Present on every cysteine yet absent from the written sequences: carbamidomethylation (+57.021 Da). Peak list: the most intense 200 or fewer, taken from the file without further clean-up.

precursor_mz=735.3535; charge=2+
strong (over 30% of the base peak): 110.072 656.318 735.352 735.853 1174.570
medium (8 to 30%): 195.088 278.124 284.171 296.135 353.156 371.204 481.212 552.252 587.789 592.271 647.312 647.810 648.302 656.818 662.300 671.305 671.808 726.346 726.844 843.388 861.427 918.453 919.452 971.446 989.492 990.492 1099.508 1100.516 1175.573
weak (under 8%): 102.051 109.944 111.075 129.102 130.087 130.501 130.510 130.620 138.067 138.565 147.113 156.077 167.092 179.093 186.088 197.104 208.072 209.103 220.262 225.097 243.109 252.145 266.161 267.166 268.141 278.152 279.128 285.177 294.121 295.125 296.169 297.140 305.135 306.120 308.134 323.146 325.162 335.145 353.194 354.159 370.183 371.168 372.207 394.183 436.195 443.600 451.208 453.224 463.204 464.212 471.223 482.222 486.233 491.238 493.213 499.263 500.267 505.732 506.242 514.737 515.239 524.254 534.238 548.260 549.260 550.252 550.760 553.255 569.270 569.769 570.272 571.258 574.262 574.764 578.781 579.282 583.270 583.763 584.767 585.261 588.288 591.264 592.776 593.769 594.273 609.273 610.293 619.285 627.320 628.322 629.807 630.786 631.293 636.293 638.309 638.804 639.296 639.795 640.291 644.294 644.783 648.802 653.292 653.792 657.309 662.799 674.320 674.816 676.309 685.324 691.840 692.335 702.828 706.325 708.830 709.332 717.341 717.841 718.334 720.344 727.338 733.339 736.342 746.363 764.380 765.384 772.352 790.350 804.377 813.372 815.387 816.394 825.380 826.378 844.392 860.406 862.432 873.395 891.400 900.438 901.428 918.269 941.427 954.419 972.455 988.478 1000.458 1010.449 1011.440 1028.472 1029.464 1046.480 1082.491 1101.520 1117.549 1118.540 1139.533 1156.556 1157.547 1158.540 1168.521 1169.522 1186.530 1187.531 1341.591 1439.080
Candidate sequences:
#1 SAHGQAGPHQQSHK [almost certain, 99%]
Chemical formula: C60H92N24O20 | Share of listed intensity explained: 79% | Cleavages seen: 13 of 13 | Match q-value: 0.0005 | Termini: one end was not made by the enzyme | Order not shown by the fragments: none
Peak assignments:
imm H: 110.072
imm H+i: 111.075
y1-H2O: 129.102
y1-NH3: 130.087
y1: 147.113
int(HG-CO): 167.092
int(GQ): 186.088
int(HG): 195.088
int(SH-CO): 197.104
int(AH): 209.103
int(SH): 225.097
y2-H2O: 266.161
y2-H2O+i: 267.166
a3: 268.141
b3-H2O: 278.124
b3-H2O+i: 279.128
y2: 284.171
y2+i: 285.177
b3: 296.135
b3+i: 297.140
int(HGQ): 323.146
a4: 325.162
b4-H2O: 335.145
b4: 353.156
y3-H2O: 353.194
b4+i: 354.159
y3: 371.204
y3+i: 372.207
int(HQQ): 394.183
b5-H2O: 463.204
b5-H2O+i: 464.212
b5: 481.212
int(PHQQ): 491.238
y4: 499.263
y4+i: 500.267
a6: 524.254
b6-H2O: 534.238
b11²⁺: 550.252
y10-NH3²⁺: 550.760
b6: 552.252
b6+i: 553.255
y11-H2O²⁺: 578.781
y11-H2O²⁺+i: 579.282
b12-NH3²⁺: 585.261
y11²⁺: 587.789
y11²⁺+i: 588.288
b7-H2O: 591.264
b12²⁺: 593.769
b12²⁺+i: 594.273
b7: 609.273
y5-NH3: 610.293
y5: 627.320
y5+i: 628.322
y12-H2O²⁺: 647.312
y12-H2O²⁺+i: 647.810
b13-H2O²⁺: 653.292
b13-H2O²⁺+i: 653.792
y12²⁺: 656.318
y12²⁺+i: 656.818
b13²⁺: 662.300
b13²⁺+i: 662.799
y13²⁺: 691.840
b8: 706.325
prec-H2O²⁺: 726.346
prec-NH3²⁺: 726.844
prec²⁺: 735.352
prec²⁺+i: 735.853
y6-H2O: 746.363
y6: 764.380
y6+i: 765.384
a9: 815.387
a9+i: 816.394
b9-H2O: 825.380
b9-H2O+i: 826.378
b9: 843.388
b9+i: 844.392
y7: 861.427
y7+i: 862.432
y8-H2O: 900.438
y8-NH3: 901.428
y8: 918.453
y8+i: 919.452
b10-NH3: 954.419
b10: 971.446
b10+i: 972.455
y9: 989.492
y9+i: 990.492
b11: 1099.508
y10-NH3: 1100.516
y10-NH3+i: 1101.520
y10: 1117.549
y11-H2O: 1156.556
y11-NH3: 1157.547
a12: 1158.540
b12-H2O: 1168.521
b12-H2O+i: 1169.522
y11: 1174.570
y11+i: 1175.573
b12: 1186.530
b12+i: 1187.531

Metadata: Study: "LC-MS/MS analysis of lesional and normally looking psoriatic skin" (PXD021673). Sample species: Homo sapiens. The digest was prepared with trypsin. For these measurements the instrument was Q Exactive and fragmentation was done by HCD.